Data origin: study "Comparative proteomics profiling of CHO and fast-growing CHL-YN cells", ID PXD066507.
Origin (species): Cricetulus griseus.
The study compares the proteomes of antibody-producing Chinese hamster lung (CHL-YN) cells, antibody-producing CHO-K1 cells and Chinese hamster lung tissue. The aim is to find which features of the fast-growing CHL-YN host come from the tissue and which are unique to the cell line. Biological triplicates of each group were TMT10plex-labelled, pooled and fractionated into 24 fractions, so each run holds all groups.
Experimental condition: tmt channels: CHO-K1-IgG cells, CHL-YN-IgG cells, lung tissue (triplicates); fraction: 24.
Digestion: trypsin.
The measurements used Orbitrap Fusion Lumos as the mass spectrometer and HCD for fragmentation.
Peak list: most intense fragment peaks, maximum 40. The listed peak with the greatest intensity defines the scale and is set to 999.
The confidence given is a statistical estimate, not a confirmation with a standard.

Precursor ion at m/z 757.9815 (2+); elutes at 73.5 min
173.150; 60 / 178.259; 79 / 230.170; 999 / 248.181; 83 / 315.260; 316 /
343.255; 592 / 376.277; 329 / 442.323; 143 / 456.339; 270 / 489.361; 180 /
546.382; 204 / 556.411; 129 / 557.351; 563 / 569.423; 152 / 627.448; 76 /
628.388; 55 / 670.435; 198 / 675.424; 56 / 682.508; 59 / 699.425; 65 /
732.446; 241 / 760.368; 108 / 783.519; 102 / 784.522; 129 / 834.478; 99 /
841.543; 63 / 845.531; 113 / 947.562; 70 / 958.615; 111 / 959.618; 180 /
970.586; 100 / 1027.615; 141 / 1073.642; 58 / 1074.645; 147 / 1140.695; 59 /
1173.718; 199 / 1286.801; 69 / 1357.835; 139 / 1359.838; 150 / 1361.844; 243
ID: (tmt)-LVDLLGEGLK(tmt) (firm)
Modified residues: a TMT 6/10/11-plex tag on the N-terminus and a TMT 6/10/11-plex tag on K10
Chemical formula: C64[13C]8H125N13[15N]2O19
Calculated monoisotopic mass: 1513.9485 Da
Error: -0.1 ppm
Bonds covered: 9 of 9
Precursor neutral mass: 1513.948 Da
Stretches of unproven order: none
Identified fragments: y1 at 376.28, y2 at 489.36, y3 at 546.38, y4 at 675.42, y5 at 732.45, y6 at 845.53, y7 at 958.62, y8 at 1073.64, b1 at 343.26, b2 at 442.32, b3 at 557.35, b4 at 670.44, b5 at 783.52, a1 at 315.26, tag ion at 230.17